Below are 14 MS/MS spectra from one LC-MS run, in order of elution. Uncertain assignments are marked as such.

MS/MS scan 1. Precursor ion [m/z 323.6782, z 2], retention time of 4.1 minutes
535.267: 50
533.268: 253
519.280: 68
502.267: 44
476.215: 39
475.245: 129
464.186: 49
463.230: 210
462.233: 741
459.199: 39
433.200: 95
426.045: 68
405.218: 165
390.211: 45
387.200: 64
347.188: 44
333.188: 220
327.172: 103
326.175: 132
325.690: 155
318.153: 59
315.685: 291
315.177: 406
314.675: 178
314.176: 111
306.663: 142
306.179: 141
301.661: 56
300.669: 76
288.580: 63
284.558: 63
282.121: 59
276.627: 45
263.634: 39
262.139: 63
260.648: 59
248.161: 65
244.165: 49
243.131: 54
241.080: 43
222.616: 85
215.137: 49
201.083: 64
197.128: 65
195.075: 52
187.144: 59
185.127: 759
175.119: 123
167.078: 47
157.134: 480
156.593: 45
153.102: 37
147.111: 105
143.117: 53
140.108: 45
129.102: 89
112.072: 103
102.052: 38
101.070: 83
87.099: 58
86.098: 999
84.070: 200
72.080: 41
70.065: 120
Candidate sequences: none found

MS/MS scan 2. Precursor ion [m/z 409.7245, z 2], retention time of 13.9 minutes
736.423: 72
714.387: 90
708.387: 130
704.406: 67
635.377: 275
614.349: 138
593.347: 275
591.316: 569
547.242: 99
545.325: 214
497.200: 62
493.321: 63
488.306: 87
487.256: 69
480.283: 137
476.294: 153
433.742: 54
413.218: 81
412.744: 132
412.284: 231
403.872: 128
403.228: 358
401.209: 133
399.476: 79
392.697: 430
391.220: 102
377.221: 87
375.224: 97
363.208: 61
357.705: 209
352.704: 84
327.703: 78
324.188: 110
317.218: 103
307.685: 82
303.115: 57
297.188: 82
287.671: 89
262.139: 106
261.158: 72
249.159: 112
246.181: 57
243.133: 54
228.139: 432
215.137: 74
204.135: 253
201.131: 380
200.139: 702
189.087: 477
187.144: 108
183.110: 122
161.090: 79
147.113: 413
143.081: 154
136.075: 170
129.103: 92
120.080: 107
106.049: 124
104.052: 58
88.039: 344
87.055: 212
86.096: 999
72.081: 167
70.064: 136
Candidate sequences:
- NLDVMVK: secure, 99%
Peak identities: [(72.081, "imm. V"), (86.096, "imm. L/I"), (87.055, "a1"), (88.039, "imm. D"), (104.052, "imm. M"), (129.103, "y1-18"), (147.113, "y1"), (200.139, "a2"), (246.181, "y2"), (352.704, "y6^2"), (377.221, "y3"), (401.209, "parent-17^2"), (476.294, "y4"), (591.316, "y5"), (704.406, "y6")]

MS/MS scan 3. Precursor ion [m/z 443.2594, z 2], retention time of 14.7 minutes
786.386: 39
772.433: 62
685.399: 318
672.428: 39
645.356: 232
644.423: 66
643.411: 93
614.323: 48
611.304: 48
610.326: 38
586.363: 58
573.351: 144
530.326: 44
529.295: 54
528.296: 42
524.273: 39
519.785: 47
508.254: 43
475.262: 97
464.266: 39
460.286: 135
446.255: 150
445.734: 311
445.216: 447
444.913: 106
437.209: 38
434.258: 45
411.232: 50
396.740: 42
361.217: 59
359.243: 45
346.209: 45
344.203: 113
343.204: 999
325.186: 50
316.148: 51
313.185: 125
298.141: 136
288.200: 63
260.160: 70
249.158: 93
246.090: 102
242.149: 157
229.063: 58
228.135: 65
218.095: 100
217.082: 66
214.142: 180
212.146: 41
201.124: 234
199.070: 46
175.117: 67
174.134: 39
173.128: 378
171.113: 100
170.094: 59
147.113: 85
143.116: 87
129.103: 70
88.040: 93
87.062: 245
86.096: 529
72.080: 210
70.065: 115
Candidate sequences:
- LGENIAIR: probable, 90%
Peak identities: [(86.096, "imm. L/I"), (143.116, "a2"), (171.113, "b2"), (175.117, "y1"), (288.200, "y2"), (359.243, "y3"), (434.258, "parent-18^2"), (586.363, "y5"), (772.433, "y7")]

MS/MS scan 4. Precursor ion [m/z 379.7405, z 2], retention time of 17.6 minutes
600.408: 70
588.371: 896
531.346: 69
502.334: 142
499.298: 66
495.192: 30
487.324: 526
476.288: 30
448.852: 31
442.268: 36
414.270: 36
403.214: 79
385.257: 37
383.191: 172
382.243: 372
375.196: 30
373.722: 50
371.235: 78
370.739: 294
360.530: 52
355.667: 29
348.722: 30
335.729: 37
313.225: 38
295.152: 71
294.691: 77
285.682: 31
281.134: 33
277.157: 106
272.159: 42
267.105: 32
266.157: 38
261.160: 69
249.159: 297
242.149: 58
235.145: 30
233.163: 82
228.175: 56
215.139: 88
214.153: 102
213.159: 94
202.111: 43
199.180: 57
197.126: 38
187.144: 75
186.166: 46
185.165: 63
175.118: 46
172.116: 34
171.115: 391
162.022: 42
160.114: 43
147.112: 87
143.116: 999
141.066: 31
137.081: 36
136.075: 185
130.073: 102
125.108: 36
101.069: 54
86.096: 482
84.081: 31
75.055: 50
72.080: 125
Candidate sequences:
- GITGLGLK: favoured, 70%
Peak identities: [(84.081, "imm. K-17"), (86.096, "imm. L/I"), (143.116, "a2"), (147.112, "y1"), (171.115, "b2"), (187.144, "int. IT-28"), (215.139, "int. IT"), (272.159, "b3"), (285.682, "y6-18^2"), (294.691, "y6^2"), (370.739, "parent-18^2"), (371.235, "parent-17^2"), (414.270, "a5"), (442.268, "b5"), (487.324, "y5"), (588.371, "y6")]

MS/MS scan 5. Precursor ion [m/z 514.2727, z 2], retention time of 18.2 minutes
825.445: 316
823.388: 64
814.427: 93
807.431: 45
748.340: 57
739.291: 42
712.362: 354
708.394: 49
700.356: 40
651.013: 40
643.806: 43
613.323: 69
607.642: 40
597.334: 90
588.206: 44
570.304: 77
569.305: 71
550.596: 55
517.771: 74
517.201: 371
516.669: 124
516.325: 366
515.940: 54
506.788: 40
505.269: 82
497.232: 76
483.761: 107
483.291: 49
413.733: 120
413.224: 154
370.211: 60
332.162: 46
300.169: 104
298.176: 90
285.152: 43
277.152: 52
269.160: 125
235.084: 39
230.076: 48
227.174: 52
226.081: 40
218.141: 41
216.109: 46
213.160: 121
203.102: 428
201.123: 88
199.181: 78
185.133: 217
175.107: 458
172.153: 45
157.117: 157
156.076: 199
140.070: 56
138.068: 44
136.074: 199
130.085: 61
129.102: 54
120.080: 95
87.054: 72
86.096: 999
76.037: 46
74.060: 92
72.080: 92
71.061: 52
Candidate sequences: unknown

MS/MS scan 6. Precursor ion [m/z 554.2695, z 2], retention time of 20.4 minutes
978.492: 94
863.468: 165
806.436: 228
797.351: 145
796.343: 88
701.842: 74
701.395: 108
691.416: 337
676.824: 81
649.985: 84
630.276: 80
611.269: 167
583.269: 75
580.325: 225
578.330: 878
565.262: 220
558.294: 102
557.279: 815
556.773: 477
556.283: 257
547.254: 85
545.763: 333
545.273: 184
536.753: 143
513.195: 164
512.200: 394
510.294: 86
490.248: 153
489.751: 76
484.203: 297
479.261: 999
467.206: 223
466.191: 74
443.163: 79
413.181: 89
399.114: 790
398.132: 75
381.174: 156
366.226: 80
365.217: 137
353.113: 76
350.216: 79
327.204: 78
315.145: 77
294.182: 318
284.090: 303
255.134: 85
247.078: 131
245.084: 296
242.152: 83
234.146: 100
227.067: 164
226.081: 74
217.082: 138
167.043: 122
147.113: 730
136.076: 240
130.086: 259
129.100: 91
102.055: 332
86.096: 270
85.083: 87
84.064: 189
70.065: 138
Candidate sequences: unassigned

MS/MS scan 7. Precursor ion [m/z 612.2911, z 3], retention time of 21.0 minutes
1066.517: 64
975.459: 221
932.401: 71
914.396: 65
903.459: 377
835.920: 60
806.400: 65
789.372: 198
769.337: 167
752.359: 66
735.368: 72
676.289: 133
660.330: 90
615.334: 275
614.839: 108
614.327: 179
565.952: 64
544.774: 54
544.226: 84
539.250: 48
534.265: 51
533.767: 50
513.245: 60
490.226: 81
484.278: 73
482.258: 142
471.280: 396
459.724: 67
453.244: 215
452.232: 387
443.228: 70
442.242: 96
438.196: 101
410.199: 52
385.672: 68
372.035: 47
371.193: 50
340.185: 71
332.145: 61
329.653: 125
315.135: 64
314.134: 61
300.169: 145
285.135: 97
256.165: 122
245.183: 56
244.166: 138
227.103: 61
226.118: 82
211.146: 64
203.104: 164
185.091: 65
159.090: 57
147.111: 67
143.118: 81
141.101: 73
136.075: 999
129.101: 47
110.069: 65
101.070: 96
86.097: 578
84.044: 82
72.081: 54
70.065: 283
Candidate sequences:
- TTEPDPQYPATNFEPK: probable, 90%
Peak identities: [(70.065, "imm. P"), (84.044, "imm. E-18"), (101.070, "imm. Q"), (129.101, "y1-18"), (136.075, "imm. Y"), (147.111, "y1"), (185.091, "b2-18"), (203.104, "b2"), (226.118, "int. PQ"), (227.103, "int. EP"), (244.166, "y2"), (314.134, "b3-18"), (332.145, "b3"), (438.196, "int. PDPQ"), (443.228, "y8-18^2"), (452.232, "y8^2"), (533.767, "y9^2"), (534.265, "y9^2 iso1"), (544.226, "b5"), (735.368, "y6"), (752.359, "y13^2"), (769.337, "b7"), (789.372, "y7-17"), (806.400, "y7"), (903.459, "y8"), (914.396, "b8-18"), (932.401, "b8"), (1066.517, "y9")]

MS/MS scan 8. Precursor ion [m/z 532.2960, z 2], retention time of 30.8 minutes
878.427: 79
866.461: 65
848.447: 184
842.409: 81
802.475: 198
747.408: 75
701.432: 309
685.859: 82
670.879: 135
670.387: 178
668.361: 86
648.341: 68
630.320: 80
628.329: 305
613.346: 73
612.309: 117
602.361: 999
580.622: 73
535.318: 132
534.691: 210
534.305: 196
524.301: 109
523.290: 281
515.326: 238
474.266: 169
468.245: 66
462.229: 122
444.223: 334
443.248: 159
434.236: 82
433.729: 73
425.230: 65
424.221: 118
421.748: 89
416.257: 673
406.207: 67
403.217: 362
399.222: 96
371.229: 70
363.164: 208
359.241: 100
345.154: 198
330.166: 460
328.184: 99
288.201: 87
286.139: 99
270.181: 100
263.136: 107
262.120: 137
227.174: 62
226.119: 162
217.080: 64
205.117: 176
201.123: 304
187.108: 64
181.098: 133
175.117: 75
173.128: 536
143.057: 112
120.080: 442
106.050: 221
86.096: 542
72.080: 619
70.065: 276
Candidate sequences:
- GGFTVSVGALR: secure, 99%
Peak identities: [(72.080, "imm. V"), (86.096, "imm. L/I"), (120.080, "imm. F"), (173.128, "int. TV-28"), (175.117, "y1"), (187.108, "int. VS"), (201.123, "int. TV"), (262.120, "b3"), (288.201, "y2"), (345.154, "b4-18"), (359.241, "y3"), (363.164, "b4"), (416.257, "y4"), (434.236, "a5"), (444.223, "b5-18"), (462.229, "b5"), (515.326, "y5"), (523.290, "parent-18^2"), (602.361, "y6"), (630.320, "b7-18"), (648.341, "b7"), (701.432, "y7"), (802.475, "y8")]

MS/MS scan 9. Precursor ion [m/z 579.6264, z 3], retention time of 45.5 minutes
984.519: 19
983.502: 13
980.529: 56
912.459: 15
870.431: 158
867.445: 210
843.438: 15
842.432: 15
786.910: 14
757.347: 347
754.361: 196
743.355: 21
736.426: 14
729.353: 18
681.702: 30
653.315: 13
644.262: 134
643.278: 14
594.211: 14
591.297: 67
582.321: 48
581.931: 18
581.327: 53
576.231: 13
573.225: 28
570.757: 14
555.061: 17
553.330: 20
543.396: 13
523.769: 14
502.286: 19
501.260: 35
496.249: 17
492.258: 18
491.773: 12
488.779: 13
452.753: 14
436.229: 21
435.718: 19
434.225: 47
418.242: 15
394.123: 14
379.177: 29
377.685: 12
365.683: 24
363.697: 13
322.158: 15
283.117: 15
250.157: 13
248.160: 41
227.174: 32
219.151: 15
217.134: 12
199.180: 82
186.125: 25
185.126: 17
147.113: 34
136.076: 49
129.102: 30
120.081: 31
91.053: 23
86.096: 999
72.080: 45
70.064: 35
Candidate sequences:
- DRGEDALIIYDDLTK: secure, 99%
Peak identities: [(86.096, "imm. L/I"), (129.102, "y1-18"), (136.076, "imm. Y"), (147.113, "y1"), (185.126, "int. AL"), (199.180, "int. LI-28"), (227.174, "int. LI"), (248.160, "y2"), (377.685, "y6^2"), (379.177, "b7^2"), (394.123, "int. YDD"), (434.225, "y7^2"), (435.718, "b8^2"), (492.258, "b9^2"), (573.225, "b5"), (591.297, "y5"), (644.262, "b6"), (729.353, "a7"), (754.361, "y6"), (757.347, "b7"), (842.432, "a8"), (843.438, "a8 iso1"), (867.445, "y7"), (870.431, "b8"), (980.529, "y8")]

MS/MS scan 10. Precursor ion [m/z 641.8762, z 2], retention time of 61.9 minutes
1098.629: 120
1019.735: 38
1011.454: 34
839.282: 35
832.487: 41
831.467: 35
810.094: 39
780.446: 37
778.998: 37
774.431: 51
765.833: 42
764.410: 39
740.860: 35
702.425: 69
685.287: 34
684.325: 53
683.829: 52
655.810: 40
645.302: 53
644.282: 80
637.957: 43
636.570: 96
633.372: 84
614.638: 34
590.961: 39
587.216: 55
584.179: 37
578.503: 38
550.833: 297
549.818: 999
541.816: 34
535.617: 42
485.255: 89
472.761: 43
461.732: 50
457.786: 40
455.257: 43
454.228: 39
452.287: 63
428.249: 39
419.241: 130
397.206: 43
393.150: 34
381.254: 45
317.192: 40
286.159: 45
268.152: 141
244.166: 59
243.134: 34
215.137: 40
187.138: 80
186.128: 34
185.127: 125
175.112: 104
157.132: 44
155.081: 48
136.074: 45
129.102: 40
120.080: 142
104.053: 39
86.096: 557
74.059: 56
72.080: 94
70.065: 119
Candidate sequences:
- IAPGLEGLIPFR: probable, 90%
Peak identities: [(70.065, "imm. P"), (86.096, "imm. L/I"), (120.080, "imm. F"), (155.081, "int. PG"), (157.132, "a2"), (185.127, "b2"), (215.137, "int. LE-28"), (243.134, "int. LE"), (397.206, "int. PGLE"), (419.241, "y3"), (452.287, "b5"), (454.228, "int. PGLEG"), (549.818, "y10^2"), (633.372, "parent-17^2"), (702.425, "y6"), (831.467, "y7"), (1098.629, "y10")]

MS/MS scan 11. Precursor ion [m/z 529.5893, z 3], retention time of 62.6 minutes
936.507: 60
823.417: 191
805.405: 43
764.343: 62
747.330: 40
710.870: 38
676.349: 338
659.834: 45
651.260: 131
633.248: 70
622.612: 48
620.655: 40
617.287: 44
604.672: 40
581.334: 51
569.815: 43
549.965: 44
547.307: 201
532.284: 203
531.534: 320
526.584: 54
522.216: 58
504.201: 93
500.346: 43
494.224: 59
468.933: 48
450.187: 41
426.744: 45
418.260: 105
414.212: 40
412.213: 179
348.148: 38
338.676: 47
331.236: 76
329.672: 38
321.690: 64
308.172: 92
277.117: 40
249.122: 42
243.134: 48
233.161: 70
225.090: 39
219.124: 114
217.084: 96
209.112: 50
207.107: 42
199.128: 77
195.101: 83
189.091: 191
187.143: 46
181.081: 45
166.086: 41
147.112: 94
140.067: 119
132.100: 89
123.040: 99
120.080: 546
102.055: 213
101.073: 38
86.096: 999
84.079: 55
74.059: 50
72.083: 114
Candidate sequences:
- SESFAELFEESLAK: secure, 99%
Peak identities: [(74.059, "y1^2"), (84.079, "imm. K-17"), (86.096, "imm. L/I"), (102.055, "imm. E"), (120.080, "imm. F"), (147.112, "y1"), (217.084, "b2"), (243.134, "int. EL"), (249.122, "int. FE-28"), (277.117, "int. FE"), (329.672, "y6-18^2"), (331.236, "y3"), (338.676, "y6^2"), (412.213, "y7^2"), (418.260, "y4"), (494.224, "a5"), (504.201, "b5-18"), (522.216, "b5"), (547.307, "y5"), (633.248, "b6-18"), (651.260, "b6"), (676.349, "y6"), (764.343, "b7"), (805.405, "y7-18"), (823.417, "y7"), (936.507, "y8")]

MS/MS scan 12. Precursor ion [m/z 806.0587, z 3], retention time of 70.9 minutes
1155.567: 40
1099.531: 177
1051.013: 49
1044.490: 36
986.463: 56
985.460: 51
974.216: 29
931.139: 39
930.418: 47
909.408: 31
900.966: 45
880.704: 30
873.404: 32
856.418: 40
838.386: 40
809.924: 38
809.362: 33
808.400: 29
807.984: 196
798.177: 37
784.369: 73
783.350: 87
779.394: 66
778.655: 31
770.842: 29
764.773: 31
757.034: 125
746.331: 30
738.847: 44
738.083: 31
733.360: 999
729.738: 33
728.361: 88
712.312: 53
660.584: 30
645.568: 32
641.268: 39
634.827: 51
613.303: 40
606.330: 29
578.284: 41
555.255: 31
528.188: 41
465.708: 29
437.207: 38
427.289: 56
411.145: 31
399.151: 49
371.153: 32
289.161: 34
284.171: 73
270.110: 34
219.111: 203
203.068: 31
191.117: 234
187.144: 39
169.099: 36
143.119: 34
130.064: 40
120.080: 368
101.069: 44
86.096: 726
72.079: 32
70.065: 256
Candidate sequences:
- FAPGDEELAAFLGLEQSELDHK: probable, 90%
Peak identities: [(70.065, "imm. P"), (86.096, "imm. L/I"), (101.069, "imm. Q"), (120.080, "imm. F"), (191.117, "a2"), (219.111, "b2"), (270.110, "int. PGD"), (284.171, "y2"), (399.151, "int. PGDE"), (578.284, "y10^2"), (634.827, "y11^2"), (728.361, "y6"), (733.360, "y20^3"), (757.034, "y21^3"), (779.394, "y14^2"), (856.418, "y7"), (930.418, "b9"), (985.460, "y8"), (986.463, "y8 iso1"), (1051.013, "y19^2"), (1099.531, "y20^2"), (1155.567, "y10")]

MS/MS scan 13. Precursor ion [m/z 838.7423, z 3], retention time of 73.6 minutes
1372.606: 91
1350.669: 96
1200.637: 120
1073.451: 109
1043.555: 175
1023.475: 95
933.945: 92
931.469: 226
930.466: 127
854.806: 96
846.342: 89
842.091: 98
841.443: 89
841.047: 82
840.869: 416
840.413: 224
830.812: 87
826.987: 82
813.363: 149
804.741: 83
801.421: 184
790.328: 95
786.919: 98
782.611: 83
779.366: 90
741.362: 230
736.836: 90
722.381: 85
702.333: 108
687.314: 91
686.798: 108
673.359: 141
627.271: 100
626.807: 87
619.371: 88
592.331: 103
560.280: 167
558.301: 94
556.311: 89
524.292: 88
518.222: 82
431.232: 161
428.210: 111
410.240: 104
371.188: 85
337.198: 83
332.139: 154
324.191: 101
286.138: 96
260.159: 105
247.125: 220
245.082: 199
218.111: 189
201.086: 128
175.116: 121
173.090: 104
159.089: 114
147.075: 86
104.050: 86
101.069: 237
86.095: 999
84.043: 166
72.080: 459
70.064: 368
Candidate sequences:
- MEDENINVQLEGVIEQIEQQR: secure, 99%
Peak identities: [(72.080, "imm. V"), (84.043, "imm. E-18"), (86.095, "imm. L/I"), (104.050, "imm. M"), (175.116, "y1"), (286.138, "int. EGV"), (431.232, "y3"), (560.280, "y4"), (673.359, "y5"), (801.421, "y6"), (846.342, "b7"), (930.466, "y7"), (1043.555, "y8"), (1073.451, "b9"), (1372.606, "b12")]

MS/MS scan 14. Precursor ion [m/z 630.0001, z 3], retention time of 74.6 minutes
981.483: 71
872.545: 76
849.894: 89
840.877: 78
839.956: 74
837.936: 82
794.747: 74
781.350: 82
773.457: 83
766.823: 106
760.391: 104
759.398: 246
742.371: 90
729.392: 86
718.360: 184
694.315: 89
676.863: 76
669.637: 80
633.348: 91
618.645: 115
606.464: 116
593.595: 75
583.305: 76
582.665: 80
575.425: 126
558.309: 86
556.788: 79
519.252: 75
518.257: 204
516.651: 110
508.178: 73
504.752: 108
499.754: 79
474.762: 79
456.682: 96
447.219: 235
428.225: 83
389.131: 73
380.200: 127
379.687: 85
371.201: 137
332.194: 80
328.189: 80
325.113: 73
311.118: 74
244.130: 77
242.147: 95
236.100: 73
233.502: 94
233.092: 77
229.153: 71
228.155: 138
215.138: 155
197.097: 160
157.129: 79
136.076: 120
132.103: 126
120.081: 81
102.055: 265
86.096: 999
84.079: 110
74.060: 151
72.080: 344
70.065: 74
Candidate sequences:
- TLIETIEESLQIADQGK: probable, 90%
Peak identities: [(74.060, "y1^2"), (84.079, "imm. K-17"), (86.096, "imm. L/I"), (102.055, "imm. E"), (215.138, "b2"), (332.194, "y3"), (371.201, "y7-18^2"), (380.200, "y7^2"), (428.225, "y8-17^2"), (447.219, "y4"), (518.257, "y5"), (558.309, "b5"), (742.371, "y7-17"), (759.398, "y7")]

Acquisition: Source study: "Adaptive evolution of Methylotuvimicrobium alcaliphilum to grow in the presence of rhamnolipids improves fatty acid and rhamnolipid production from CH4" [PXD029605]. Sample source (organism): Methylotuvimicrobium alcaliphilum 20Z. Sample conditions: material: cells; medium: Pi medium with methane. The proteins underwent trypsin digestion. The instrument in this experiment was 6550 iFunnel Q-TOF LC/MS.